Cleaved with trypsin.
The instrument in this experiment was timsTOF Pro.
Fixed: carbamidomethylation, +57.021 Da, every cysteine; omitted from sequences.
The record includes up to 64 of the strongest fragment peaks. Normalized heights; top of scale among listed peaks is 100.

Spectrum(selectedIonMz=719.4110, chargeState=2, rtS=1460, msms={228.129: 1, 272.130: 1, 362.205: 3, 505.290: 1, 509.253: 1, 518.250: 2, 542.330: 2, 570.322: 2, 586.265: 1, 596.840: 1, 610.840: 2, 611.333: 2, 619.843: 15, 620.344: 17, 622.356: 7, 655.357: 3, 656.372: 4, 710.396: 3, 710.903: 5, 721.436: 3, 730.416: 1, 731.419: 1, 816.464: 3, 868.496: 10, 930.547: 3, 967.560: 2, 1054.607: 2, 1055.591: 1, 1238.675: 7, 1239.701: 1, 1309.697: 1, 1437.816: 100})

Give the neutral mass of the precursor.
1436.807 Da, obtained as 2 × (m/z − 1.00728).

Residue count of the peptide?
Its length is 13 residues.

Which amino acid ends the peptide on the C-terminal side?
Lysine [K].

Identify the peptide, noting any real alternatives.
#1 KAPSSVFVLFSQK	99%

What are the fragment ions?
y3+ 362.205, a6+ 542.330, b6+ 570.322, y11-H2O++ 610.840, y11-NH3++ 611.333, y11++ 619.843, y11++ isotope 620.344, y5+ 622.356, y12++ 655.357, parent-H2O++ 710.396, parent-NH3++ 710.903, y6+ 721.436, b8+ 816.464, y7+ 868.496, y8+ 967.560, y9+ 1054.607, y11+ 1238.675, y12+ 1309.697, parent+ 1437.816

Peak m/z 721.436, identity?
The ion at m/z 721.436 is y6+, corresponding to the last 6 residues (VLFSQK), charge 1+.